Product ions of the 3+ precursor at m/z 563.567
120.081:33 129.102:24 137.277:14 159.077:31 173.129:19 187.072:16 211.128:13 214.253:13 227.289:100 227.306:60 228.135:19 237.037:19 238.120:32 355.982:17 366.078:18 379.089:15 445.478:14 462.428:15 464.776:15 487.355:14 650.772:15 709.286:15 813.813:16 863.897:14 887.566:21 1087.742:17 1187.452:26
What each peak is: 709.29 [y5], 1187.45 [y9], 650.77 [y10++], 187.07 [b2], 159.08 [a2], 366.08 [int SEC[Methylthio]], 120.08 [Imm-F]
Putative IDs:
1. DATTISEC[Methylthio]LHTFC[Methylthio]R	probable
Modifications: methylthio (MMTS) blocking on C8 and methylthio (MMTS) blocking on C13 | Chemical formula: C68H109N19O23S4 | Explained intensity: 25% | Bonds covered: 4 of 13 | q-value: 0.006 | Precursor neutral mass: 1687.679 Da

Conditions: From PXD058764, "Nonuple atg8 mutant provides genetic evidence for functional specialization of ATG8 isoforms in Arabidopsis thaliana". Species: Arabidopsis thaliana. Digestion of the proteins employed trypsin. Fragmentation was carried out by HCD, with Orbitrap Exploris 480 as the instrument.